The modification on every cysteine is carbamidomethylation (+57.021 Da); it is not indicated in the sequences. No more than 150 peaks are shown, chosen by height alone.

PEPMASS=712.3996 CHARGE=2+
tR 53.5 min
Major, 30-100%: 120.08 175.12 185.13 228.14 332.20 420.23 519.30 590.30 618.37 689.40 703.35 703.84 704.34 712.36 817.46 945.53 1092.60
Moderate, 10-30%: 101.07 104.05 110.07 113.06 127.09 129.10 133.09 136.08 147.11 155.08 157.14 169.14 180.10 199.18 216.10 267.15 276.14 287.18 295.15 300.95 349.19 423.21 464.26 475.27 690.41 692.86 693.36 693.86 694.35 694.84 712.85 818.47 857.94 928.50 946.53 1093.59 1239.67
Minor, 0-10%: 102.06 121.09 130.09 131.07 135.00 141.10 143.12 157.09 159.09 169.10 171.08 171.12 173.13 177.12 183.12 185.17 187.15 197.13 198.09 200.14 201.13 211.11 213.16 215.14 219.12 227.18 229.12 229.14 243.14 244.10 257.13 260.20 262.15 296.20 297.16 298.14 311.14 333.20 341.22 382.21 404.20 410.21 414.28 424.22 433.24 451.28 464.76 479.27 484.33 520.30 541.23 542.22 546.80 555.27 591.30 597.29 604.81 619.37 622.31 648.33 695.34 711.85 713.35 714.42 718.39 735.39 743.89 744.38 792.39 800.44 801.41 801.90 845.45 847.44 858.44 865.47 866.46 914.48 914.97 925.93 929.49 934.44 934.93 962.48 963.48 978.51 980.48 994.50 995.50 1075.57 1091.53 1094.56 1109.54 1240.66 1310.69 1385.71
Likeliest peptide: LAFFQQAVVASSR - very strong, 99%
Modified residues: none | Chemical formula: C65H102N18O18 | Error: +15.9 ppm | Share of listed intensity explained: 45% | Cleavages seen: 12 of 12 | Protein: ABC transporter ATP-binding protein (exp, A0A1D2LNV4) | Residues: 311-323 | Taxon: Brochothrix thermosphacta | Neutral mass: 1422.785 Da | Order not shown by the fragments: none
Peak assignments:
175.12 → y1
262.15 → y2
349.19 → y3
420.23 → y4
519.30 → y5
618.37 → y6
689.40 → y7
817.46 → y8
945.53 → y9
1092.60 → y10
546.80 → y10^2
1239.67 → y11
1310.69 → y12
185.13 → b2
332.20 → b3
479.27 → b4
735.39 → b6
800.44 → y8-17
928.50 → y9-17
464.26 → y9-18^2
464.76 → y9-17^2
1075.57 → y10-17
157.14 → a2
451.28 → a4
143.12 → AV-28 internal
171.12 → AV internal
219.12 → AF internal
257.13 → QQ internal
267.15 → FF-28 internal
276.14 → FQ internal
295.15 → FF internal
341.22 → AVVA internal
404.20 → FQQ internal
423.21 → FFQ internal
101.07 → immonium Q
120.08 → immonium F
121.09 → immonium F isotope
333.20 → b3 isotope
520.30 → y5 isotope
619.37 → y6 isotope
690.41 → y7 isotope
818.47 → y8 isotope
946.53 → y9 isotope

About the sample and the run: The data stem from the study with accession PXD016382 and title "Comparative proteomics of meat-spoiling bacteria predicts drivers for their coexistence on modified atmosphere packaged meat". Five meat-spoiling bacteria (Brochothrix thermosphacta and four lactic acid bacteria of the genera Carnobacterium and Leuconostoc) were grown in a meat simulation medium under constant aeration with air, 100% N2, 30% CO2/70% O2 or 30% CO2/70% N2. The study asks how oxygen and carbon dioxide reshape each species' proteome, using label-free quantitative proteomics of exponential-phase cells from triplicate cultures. Recorded for this sample: material: bacterial cells; medium: meat simulation medium; time: exponential growth phase. Protein cleavage by trypsin. Which instrument and fragmentation? Q Exactive HF-X and HCD.